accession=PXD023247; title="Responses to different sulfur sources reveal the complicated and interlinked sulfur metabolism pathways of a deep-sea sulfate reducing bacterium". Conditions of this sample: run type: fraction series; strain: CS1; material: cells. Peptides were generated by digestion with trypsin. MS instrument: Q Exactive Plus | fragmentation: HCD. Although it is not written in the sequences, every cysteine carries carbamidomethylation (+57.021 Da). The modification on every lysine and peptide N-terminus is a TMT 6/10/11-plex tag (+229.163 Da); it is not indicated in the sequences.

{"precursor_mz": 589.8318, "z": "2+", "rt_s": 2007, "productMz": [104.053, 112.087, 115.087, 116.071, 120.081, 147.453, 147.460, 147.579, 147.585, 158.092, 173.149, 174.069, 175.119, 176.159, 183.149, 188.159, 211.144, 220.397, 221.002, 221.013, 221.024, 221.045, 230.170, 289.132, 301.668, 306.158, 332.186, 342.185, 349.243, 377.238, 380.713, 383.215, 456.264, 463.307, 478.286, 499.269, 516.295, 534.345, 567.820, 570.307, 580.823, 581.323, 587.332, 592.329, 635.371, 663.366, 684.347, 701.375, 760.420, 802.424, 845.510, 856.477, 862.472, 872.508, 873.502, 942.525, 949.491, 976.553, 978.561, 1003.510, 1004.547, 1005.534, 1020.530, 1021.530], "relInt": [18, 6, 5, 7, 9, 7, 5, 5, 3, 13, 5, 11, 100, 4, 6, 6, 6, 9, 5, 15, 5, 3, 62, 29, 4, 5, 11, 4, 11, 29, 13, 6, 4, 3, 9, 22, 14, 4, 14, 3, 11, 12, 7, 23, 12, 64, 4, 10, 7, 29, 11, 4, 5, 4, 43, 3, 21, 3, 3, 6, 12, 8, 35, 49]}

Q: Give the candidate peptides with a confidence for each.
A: FTNAPLMR
Confidence: 99%
Also possible: none

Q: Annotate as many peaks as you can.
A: y1 (175.119) | y2 (306.158) | y4 (516.295) | y5 (587.332) | y6 (701.375) | y7 (802.424) | b1 (377.238) | b2 (478.286) | b3 (592.329) | b4 (663.366) | b5 (760.420) | b6 (873.502) | b7 (1004.547) | y1-NH3 (158.092) | y2-NH3 (289.132) | y4-NH3 (499.269) | y5-NH3 (570.307) | y6-NH3 (684.347) | b6-NH3 (856.477) | a1 (349.243) | a4 (635.371) | a6 (845.510) | a7 (976.553) | prec-H2O++ (580.823) | prec-NH3++ (581.323) | PL-CO internal (183.149) | PL internal (211.144) | PLM internal (342.185) | immonium M (104.053) | immonium R-NH3 (112.087) | immonium F (120.081) | intact tag (230.170)

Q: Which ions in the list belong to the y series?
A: y1, y2, y4, y5, y6 and y7.

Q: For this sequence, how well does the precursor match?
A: By calculation the m/z is 589.8313, which means an error of +0.8 ppm.

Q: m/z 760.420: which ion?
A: m/z 760.420 is identified as b5, representing the first 5 residues (FTNAP), charge 1+.

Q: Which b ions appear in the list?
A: b1, b2, b3, b4, b5, b6 and b7.